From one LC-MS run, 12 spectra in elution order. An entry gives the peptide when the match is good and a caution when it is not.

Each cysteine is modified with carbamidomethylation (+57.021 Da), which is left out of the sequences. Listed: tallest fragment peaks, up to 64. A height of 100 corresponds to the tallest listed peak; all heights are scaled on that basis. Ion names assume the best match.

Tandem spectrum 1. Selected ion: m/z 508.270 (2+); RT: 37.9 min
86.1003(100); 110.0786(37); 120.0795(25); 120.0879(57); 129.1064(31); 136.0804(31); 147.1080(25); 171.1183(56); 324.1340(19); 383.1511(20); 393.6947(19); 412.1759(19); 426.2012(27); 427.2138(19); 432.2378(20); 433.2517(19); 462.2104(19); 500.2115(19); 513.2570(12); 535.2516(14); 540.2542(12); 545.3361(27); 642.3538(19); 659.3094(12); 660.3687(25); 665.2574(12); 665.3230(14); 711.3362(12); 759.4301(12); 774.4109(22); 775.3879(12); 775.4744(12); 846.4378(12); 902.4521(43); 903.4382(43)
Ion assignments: y4 (432.2378) | y5 +I (545.3361) | y6 +N[Deamidated] (660.3687) | y7 +N (774.4109) | y9 +GA (902.4521) | b2 +IG (171.1183) | y6-H2O (642.3538) | immonium L/I (86.1003)
Sequences that fit:
#1 IGANN[Deamidated]IGVEK - highly likely, 90%
#2 IGAN[Deamidated]NIGVEK - less likely, 5%
The fragments leave the site open.

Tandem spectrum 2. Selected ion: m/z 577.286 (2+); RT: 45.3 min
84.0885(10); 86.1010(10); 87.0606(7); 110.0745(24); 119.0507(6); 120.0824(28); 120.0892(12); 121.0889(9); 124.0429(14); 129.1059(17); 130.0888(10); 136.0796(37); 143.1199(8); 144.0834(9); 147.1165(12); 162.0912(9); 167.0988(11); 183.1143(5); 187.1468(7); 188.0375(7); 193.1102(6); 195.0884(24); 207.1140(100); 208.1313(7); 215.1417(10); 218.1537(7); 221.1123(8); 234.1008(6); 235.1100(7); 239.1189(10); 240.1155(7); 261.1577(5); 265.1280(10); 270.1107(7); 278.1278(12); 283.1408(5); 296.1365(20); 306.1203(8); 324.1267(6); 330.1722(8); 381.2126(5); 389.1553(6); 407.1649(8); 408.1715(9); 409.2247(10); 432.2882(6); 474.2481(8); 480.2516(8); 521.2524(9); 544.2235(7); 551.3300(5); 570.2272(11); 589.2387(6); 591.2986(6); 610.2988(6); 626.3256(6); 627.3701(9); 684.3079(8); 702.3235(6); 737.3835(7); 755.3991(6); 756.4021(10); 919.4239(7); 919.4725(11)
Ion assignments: y2 +AK (218.1537) | y4 +TL (432.2882) | y7 +EGH (755.3991) | b2 +SF (235.1100) | y1-NH3 (130.0888) | y5-H2O (551.3300) | y7-H2O (737.3835) | a2 (207.1140) | int. GHT (296.1365) | immonium F (120.0824) | y7 13C (756.4021)
Sequences that fit:
#1 SFYEGHTLAK via the M+1 peak - less likely, 35%

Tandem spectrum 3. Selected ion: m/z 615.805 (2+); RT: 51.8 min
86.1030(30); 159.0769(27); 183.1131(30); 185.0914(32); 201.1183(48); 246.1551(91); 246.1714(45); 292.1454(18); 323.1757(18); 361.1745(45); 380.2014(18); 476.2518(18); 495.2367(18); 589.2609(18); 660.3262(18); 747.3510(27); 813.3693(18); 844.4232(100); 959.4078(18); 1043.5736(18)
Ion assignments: y2 +AR (246.1551) | y6 (660.3262) | y7 +S (747.3510) | y8 +P (844.4232) | b2-H2O (183.1131) | int. SA (159.0769) | int. PS (185.0914)
Sequences that fit:
#1 LSADPSAIN[Deamidated]DAR - more likely than not, 80%

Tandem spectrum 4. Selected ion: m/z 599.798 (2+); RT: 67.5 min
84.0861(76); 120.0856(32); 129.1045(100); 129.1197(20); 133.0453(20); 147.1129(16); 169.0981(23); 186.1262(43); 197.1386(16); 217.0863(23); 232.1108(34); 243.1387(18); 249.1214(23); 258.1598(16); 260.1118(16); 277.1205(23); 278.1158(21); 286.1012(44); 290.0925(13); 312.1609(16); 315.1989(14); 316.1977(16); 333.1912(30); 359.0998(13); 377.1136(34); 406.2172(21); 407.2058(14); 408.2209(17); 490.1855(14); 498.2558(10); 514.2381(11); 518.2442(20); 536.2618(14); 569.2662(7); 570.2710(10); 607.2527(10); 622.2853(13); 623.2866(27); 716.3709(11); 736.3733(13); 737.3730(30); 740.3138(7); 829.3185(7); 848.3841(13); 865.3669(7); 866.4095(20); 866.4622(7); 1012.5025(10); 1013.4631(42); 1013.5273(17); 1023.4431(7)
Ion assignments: y1 +K (147.1129) | y6 (736.3733) | b2 +KG (186.1262) | b3 +F (333.1912) | b7 (866.4095) | y1-H2O (129.1045) | b2-NH3 (169.0981) | b7-H2O (848.3841) | y6 13C (737.3730)
Sequences that fit:
#1 KGFEEFQANK via the M+1 peak - about even, 60%

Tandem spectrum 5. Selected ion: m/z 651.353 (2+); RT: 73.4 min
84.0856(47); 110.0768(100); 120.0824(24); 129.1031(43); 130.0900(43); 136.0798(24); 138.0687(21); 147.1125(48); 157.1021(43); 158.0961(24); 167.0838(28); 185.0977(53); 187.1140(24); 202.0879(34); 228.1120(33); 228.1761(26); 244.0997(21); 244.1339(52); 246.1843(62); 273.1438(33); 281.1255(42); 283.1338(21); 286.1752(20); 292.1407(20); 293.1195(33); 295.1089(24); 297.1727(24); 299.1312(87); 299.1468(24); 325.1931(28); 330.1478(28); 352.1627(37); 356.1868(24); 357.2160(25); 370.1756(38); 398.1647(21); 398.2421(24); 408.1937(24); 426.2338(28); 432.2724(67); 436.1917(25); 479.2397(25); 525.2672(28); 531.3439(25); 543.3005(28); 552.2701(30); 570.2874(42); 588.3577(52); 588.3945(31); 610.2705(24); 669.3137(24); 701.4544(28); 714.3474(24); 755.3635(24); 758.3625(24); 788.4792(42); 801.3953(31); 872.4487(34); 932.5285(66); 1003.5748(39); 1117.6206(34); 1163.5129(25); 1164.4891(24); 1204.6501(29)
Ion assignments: y1 +K (147.1125) | y2 +V (246.1843) | y5 +VSV (531.3439) | y7 +LG (701.4544) | y8 +S (788.4792) | y10 +GS (932.5285) | y11 +A (1003.5748) | y12 +N (1117.6206) | y13 +S (1204.6501) | b3 +PSN (299.1312) | b4 +A (370.1756) | b8 (714.3474) | y1-H2O (129.1031) | b2-H2O (167.0838) | b3-H2O (281.1255) | b4-H2O (352.1627) | int. VSV (286.1752)
Sequences that fit:
#1 PSNAGSSLGVSVVK - highly likely, 95%
#2 PNSAGSSLGVSVVK - less likely, 5%
More than one peptide fits the precursor and some of the fragments.

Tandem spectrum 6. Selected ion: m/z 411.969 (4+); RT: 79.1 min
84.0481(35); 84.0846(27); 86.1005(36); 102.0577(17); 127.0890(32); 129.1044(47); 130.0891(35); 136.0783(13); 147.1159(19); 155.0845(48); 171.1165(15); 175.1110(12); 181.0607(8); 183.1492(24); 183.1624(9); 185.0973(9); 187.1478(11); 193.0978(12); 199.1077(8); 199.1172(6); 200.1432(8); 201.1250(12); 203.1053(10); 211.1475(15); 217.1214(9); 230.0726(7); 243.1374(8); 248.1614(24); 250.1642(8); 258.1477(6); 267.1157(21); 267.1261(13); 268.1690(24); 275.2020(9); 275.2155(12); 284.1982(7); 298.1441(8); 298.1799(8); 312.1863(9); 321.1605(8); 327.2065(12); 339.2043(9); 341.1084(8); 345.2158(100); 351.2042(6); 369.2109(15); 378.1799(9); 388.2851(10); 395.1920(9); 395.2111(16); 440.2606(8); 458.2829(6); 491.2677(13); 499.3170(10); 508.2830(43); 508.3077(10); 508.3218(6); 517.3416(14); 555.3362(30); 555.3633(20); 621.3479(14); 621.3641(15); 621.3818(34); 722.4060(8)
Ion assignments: y2 +KK (275.2020) | y3 +I (388.2851) | y4 +E (517.3416) | b2 +TP (199.1077) | b3 +L (312.1863) | b4 +G (369.2109) | y4-H2O (499.3170) | y4-H2O^2 (250.1642) | b4-H2O (351.2042) | a3 (284.1982)
Sequences that fit:
#1 TPLGASEEDNIEIKK via the M+1 peak - about even, 40%

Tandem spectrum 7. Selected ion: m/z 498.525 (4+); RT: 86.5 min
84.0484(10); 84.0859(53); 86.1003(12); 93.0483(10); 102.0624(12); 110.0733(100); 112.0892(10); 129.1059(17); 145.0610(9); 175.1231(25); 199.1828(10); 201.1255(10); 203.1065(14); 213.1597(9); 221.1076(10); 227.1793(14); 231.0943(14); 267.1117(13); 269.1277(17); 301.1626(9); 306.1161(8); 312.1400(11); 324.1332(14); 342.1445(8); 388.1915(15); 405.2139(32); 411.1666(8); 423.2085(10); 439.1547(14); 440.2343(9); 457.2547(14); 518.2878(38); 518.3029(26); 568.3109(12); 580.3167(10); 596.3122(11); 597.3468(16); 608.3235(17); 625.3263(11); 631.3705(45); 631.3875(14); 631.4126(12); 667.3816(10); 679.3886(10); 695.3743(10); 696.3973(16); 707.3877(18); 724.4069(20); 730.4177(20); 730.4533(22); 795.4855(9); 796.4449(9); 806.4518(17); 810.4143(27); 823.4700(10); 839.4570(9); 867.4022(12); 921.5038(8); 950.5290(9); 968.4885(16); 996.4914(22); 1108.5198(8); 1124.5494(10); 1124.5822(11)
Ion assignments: y3 +TER (405.2139) | y3^2 (203.1065) | y4 +I (518.2878) | y5 +I (631.3705) | y6 +V (730.4533) | b4 (457.2547) | b7 +PAV (724.4069) | b8 +V (823.4700) | y11-NH3^2 (625.3263) | b6-NH3 (608.3235) | b7-NH3 (707.3877) | b8-NH3 (806.4518) | immonium H (110.0733)
Sequences that fit:
#1 KGDRPAVVNGEHVIITER via the M+1 peak - about even, 55%
#2 KGDRPAVVN[Deamidated]GEHVIITER - less likely, 35%
Deamidation and a 13C precursor both add about 1 Da.

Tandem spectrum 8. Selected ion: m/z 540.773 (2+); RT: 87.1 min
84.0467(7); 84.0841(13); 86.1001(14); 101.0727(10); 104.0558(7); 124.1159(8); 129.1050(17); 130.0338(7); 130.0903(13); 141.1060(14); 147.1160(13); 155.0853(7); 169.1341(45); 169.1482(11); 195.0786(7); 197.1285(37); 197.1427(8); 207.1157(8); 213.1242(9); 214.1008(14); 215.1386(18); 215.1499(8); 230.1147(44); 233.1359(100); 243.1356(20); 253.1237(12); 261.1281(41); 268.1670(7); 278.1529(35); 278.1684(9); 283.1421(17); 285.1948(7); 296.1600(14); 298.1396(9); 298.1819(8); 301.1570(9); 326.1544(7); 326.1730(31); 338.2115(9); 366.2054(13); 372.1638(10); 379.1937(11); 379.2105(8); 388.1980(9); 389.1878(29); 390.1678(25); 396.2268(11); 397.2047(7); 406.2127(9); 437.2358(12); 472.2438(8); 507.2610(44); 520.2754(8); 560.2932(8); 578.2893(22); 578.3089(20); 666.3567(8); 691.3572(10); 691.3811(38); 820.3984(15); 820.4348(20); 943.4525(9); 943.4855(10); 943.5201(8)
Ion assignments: y2 +MK (278.1529) | y3 +Q (406.2127) | y4 +T (507.2610) | y5 +A (578.2893) | y6 +L (691.3811) | y7 +E (820.4348) | b2 +M[Oxidation]L (261.1281) | b3 +E (390.1678) | y3-NH3 (389.1878) | y5-H2O (560.2932) | b2-CH4SO (197.1285) | b3-CH4SO (326.1730) | b3-H2O (372.1638) | a2 (233.1359)
Sequences that fit:
#1 M[Oxidation]LELATQMK - more likely than not, 75%

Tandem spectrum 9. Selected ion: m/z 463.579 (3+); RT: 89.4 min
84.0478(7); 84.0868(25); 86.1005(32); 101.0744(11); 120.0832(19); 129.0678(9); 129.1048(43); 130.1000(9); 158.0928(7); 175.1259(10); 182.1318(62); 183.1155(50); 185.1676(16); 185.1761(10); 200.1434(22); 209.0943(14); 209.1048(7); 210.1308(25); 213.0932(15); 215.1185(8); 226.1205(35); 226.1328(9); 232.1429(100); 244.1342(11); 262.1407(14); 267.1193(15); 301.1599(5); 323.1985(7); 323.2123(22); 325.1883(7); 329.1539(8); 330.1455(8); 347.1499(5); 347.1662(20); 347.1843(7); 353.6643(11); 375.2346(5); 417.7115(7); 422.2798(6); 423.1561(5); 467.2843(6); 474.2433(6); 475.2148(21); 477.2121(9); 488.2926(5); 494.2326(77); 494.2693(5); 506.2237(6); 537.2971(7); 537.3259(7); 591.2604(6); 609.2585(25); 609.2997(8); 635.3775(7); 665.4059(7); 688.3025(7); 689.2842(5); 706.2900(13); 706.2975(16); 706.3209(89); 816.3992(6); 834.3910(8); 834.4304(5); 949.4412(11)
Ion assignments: y2 +GR (232.1429) | y3 +N[Deamidated] (347.1662) | y4 +F (494.2326) | y5 +D (609.2585) | y6 +P (706.3209) | y6^2 (353.6643) | y7^2 +K (417.7115) | y8 +D (949.4412) | y8^2 (475.2148) | y1-NH3 (158.0928) | y3-NH3 (330.1455) | y4-NH3 (477.2121) | y5-H2O (591.2604) | y6-H2O (688.3025) | y6-NH3 (689.2842) | y7-H2O (816.3992) | b3-H2O (323.2123) | b4-H2O (422.2798) | b5-H2O (537.2971) | b6-H2O (665.4059) | immonium F (120.0832)
Sequences that fit:
#1 QVLVDKPDFN[Deamidated]GR - almost certain, 99%

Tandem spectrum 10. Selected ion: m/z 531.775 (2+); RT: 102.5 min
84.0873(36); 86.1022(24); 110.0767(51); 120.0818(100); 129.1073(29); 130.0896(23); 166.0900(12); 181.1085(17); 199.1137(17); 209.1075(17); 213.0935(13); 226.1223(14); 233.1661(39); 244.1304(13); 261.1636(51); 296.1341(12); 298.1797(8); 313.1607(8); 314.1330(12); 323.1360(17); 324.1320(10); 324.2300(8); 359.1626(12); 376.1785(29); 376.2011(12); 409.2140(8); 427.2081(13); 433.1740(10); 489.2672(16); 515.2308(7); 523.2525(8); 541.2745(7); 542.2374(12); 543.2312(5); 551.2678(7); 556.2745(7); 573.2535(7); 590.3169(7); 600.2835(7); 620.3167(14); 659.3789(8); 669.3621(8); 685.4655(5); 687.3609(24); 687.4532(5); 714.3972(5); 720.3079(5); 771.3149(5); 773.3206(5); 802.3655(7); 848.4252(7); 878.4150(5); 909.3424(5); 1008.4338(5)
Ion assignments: y3 +NN[Deamidated]K (376.1785) | y4 +L (489.2672) | y5 +T (590.3169) | b2 +FL (261.1636) | b6 (687.3609) | y2-H2O (244.1304) | y3-NH3 (359.1626) | b5-H2O (556.2745) | b6-H2O (669.3621) | a2 (233.1661) | a6 (659.3789) | int. DPT (314.1330) | immonium F (120.0818)
Sequences that fit:
#1 FLDPTLNN[Deamidated]K - about even, 60%
#2 FLDPTLN[Deamidated]NK - less likely, 35%
The fragments leave the site open.

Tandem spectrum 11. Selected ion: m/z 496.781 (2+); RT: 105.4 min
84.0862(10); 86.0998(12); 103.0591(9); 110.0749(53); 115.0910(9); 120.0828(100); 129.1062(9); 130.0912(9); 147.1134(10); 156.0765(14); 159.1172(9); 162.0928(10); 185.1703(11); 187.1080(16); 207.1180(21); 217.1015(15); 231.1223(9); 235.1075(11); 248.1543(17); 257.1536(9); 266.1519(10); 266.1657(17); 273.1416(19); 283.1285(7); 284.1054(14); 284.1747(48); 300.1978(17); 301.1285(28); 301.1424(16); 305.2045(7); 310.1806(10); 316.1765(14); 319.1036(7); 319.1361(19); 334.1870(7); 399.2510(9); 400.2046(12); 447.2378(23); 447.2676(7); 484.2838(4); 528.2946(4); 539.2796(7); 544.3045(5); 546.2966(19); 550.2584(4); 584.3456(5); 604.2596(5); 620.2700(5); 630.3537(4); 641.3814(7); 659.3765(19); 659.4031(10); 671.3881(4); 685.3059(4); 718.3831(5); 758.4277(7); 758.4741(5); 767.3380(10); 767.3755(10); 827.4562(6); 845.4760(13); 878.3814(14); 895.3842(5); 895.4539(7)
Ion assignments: y1 +K (147.1134) | y2 +H (284.1747) | y3 +Y (447.2378) | y4 +V (546.2966) | y5 +L (659.3765) | y7 +SV (845.4760) | b2 +FS (235.1075) | b4 +VL (447.2676) | y4-H2O (528.2946) | immonium F (120.0828)
Sequences that fit:
#1 FSVLVYHK - almost certain, 99%

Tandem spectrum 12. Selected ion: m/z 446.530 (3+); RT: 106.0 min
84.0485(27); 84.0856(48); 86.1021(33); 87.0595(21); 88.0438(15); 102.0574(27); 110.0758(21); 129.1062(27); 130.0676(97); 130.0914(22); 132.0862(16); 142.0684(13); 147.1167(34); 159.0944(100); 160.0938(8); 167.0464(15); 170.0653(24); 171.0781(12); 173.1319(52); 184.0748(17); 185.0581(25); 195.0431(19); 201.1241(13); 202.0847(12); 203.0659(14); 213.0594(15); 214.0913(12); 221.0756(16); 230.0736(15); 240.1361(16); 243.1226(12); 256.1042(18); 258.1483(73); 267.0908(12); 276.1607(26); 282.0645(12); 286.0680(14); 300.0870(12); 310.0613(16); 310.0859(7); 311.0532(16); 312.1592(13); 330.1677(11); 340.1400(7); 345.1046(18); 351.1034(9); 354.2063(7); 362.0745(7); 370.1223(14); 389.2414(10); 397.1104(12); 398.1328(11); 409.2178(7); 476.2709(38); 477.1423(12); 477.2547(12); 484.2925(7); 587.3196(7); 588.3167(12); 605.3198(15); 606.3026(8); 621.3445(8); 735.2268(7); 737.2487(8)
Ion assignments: y2 +EK (276.1607) | y3 +L (389.2414) | y4 +S (476.2709) | y5 +E (605.3198) | b2 +ND (230.0736) | b3 +D (345.1046) | y2-H2O (258.1483) | y2-NH3^2 (130.0676) | a2 (202.0847) | int. ESL-H2O (312.1592) | int. ESL (330.1677) | immonium W (159.0944)
Sequences that fit:
#1 NDDSNWESLEK via the M+1 peak - highly likely, 95%

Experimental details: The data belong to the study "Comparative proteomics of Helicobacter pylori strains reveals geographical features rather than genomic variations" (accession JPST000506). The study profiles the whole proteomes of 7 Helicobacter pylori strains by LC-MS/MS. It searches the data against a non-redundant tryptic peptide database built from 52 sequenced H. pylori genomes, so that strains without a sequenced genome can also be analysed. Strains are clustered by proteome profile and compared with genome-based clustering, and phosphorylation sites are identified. Conditions of this sample: organism: Helicobacter pylori. Protease: trypsin.